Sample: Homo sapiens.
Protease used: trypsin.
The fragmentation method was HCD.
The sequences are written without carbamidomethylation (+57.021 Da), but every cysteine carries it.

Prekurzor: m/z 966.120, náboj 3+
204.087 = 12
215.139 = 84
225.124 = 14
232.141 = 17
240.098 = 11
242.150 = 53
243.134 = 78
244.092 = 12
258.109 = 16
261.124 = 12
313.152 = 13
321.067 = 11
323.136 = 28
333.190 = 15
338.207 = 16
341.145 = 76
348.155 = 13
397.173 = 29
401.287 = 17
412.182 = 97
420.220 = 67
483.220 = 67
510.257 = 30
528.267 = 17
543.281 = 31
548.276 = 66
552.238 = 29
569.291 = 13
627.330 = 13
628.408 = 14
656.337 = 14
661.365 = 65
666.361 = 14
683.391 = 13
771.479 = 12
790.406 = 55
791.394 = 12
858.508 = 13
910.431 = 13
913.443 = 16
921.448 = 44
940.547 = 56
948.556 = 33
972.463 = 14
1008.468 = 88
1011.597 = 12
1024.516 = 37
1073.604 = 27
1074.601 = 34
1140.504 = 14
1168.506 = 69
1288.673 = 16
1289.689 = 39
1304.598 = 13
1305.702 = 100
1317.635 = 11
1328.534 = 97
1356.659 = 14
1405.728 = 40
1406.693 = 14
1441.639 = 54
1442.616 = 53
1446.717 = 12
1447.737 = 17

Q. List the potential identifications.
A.
1. ELLQSQDVKEDAVLCCSMELQSTGR, near certain

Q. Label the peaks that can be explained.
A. y11 1328.534; y9 1008.468; a2 215.139; b2 243.134; y10 1168.506; y4 420.220; y5 548.276; y6 661.365; y7 790.406; y12 1441.639; internal LQ 242.150; y8 921.448; b9-NH3 1024.516; y2 232.141; b3-H2O 338.207; y3 333.190; b12 1356.659; b2-H2O 225.124; internal QD 244.092; internal CC 321.067